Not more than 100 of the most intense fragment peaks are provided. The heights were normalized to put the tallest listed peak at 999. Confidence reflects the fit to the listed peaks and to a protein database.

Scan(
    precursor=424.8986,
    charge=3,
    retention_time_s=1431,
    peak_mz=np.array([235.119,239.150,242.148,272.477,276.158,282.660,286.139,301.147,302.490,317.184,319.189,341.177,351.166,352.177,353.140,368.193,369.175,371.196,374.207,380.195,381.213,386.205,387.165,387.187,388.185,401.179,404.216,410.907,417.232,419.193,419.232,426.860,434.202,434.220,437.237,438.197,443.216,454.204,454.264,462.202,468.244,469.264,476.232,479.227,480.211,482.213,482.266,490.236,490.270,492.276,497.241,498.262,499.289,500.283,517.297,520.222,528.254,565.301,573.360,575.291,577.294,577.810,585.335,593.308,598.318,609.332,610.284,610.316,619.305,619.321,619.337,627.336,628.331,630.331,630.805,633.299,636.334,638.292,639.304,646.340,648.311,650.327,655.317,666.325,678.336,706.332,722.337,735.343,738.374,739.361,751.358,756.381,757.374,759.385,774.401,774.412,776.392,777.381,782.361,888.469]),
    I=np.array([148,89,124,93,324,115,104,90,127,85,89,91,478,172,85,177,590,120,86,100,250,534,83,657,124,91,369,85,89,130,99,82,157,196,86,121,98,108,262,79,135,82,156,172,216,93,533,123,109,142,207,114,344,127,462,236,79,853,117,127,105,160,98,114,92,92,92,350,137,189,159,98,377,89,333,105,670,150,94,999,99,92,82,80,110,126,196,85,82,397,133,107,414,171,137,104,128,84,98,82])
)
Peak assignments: 276.16 y2 +EK, 404.22 y3 +Q, 517.30 y4 +L, 646.34 y5 +E, 774.40 y6 +Q, 386.21 b3 +QKE, 499.29 b4 +L, 627.34 b5 +Q, 756.38 b6 +E, 387.19 y3-NH3, 628.33 y5-H2O, 757.37 y6-NH3, 239.15 b2-H2O, 368.19 b3-H2O, 369.18 b3-NH3, 482.27 b4-NH3, 609.33 b5-H2O, 610.32 b5-NH3, 738.37 b6-H2O, 739.36 b6-NH3, 490.27 b8-H2O^2, 371.20 internal ELQ
Sequences that fit: {"QKELQELQEK": "confident"}
Mass error: +1.4 ppm
Explained intensity: 39%
Backbone bonds with an ion: 6 of 9
Neutral mass: 1271.674 Da

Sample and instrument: The biological source of the sample is Phocaeicola dorei CL02T00C15. Sample conditions: strain: CL02T00C15; medium: SAB+ broth. Peptides were generated by digestion with trypsin. These spectra were measured on timsTOF Pro.